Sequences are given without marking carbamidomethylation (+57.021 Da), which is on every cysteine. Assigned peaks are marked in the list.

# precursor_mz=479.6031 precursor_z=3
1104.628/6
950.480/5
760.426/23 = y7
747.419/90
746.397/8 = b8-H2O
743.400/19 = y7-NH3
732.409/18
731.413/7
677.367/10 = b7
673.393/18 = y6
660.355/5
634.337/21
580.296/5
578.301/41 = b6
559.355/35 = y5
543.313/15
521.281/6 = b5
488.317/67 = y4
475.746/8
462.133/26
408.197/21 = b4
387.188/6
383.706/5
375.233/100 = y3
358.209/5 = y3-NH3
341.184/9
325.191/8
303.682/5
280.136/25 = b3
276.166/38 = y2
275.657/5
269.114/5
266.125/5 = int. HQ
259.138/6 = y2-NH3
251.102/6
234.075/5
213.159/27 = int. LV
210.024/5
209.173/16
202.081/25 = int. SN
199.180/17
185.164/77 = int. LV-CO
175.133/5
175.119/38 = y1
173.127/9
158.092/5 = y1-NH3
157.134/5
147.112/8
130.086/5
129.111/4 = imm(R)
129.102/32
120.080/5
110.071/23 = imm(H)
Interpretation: AAHQLGVSNALVTR
Estimated probability: 99%
Monoisotopic mass: 1435.7896 Da; Matched intensity: 63%; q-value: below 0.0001; Residues whose order the peaks leave open: A1-H3

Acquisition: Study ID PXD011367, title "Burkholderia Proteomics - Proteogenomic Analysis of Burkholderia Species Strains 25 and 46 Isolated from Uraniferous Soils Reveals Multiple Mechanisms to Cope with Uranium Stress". The sample was sourced from Burkholderia sp. H5.7(2011). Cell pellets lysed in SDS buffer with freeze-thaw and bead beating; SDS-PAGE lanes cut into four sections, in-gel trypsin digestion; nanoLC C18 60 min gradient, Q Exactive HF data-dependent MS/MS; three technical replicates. Digestion was done with trypsin.